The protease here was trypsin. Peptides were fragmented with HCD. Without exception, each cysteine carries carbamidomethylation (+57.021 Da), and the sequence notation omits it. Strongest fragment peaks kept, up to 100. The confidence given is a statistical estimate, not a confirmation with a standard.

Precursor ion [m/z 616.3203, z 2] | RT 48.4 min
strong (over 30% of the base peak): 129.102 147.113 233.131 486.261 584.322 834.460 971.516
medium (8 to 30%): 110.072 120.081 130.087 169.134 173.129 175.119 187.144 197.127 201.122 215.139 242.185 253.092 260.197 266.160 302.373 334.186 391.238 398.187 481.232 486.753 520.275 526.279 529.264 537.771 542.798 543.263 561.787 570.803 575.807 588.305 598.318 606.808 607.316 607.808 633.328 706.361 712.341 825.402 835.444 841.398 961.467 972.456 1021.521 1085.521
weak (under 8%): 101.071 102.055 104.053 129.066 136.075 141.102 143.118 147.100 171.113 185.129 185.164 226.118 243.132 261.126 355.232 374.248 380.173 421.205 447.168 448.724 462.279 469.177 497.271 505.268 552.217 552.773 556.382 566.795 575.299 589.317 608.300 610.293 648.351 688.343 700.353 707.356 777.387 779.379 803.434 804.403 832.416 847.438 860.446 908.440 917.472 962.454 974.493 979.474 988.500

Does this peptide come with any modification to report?
Yes, the peptide is modified: oxidation on M1.

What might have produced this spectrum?
1. M[Oxidation]LHKWEMLK [99%]

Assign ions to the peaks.
584.322 = parent-CH4SO 2+ | 129.102 = y1-H2O | 147.113 = y1 | 486.261 = y7 2+ | 233.131 = a2 | 834.460 = y6 | 971.516 = y7 | 130.087 = y1-NH3 | 607.316 = parent-H2O 2+ | 260.197 = y2 | 706.361 = y5 | 110.072 = imm(H) | 607.808 = parent-NH3 2+ | 972.456 = b7 | 391.238 = y3 | 398.187 = b3 | 1085.521 = b8 | 543.263 = b8 2+ | 542.798 = y8 2+ | 841.398 = b6 | 334.186 = b3-CH4SO | 197.127 = b2-CH4SO | 266.160 = HK internal | 242.185 = y2-H2O | 520.275 = y4 | 526.279 = b4 | 102.055 = imm(E) | 261.126 = b2 | 908.440 = b7-CH4SO | 421.205 = b6 2+ | 462.279 = b4-CH4SO | 104.053 = imm(M) | 380.173 = b3-H2O | 688.343 = y5-H2O | 447.168 = WEM internal

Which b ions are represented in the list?
b2, b3, b4, b6, b7 and b8.

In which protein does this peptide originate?
Serine/threonine-protein kinase MRCK gamma (CDC42BPG, Q6DT37), residues 101 to 109.

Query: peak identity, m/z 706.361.
The peak at m/z 706.361 is the ion y5, which here means the last 5 residues (WEMLK), charge 1+.

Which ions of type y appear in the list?
y1, y2, y3, y4, y5, y6, y7 and y8.